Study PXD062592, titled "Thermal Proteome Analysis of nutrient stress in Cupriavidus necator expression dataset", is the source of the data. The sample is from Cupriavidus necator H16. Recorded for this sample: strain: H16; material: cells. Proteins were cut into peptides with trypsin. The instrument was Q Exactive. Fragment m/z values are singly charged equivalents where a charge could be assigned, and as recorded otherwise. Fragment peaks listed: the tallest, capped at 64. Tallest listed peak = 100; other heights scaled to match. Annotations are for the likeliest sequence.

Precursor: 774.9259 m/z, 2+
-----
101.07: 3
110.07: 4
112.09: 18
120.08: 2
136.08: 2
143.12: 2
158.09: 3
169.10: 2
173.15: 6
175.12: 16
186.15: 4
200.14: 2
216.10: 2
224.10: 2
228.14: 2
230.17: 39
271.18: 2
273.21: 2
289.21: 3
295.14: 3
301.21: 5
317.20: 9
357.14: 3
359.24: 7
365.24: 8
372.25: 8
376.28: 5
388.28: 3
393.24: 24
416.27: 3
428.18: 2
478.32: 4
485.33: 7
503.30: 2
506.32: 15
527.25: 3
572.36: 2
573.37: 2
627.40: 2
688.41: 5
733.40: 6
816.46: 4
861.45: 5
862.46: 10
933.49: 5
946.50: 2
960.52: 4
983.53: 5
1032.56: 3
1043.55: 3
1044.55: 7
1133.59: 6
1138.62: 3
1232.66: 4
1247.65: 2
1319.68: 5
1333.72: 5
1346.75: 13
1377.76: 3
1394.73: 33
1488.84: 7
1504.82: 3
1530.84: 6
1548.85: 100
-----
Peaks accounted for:
ion	m/z
y1 +R	175.12
y3 +AL	359.24
y6 +VTE	688.41
y7 +Q	816.46
y10 +STE	1133.59
y11 +V	1232.66
b1 +(tmt)-S	317.20
b2 +V	416.27
b3 +S	503.30
b5 +TE	733.40
b6 +Q	861.45
b7 +V	960.52
y1-NH3	158.09
y2-NH3	271.18
b8-H2O	1043.55
b8-NH3	1044.55
a1	289.21
a2	388.28
precursor	1548.85
Q immonium	101.07
R-NH3 immonium	112.09
whole tag	230.17
Suggested sequence: (tmt)-SVSTEQVTEALR
ID confidence: almost certain
Modified residues: a TMT 6/10/11-plex tag on the N-terminus | Calculated monoisotopic mass: 1547.8358 Da | Mass error: +0.9 ppm | Backbone bonds with an ion: 8 of 11 | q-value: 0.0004 | Observed mass: 1547.837 Da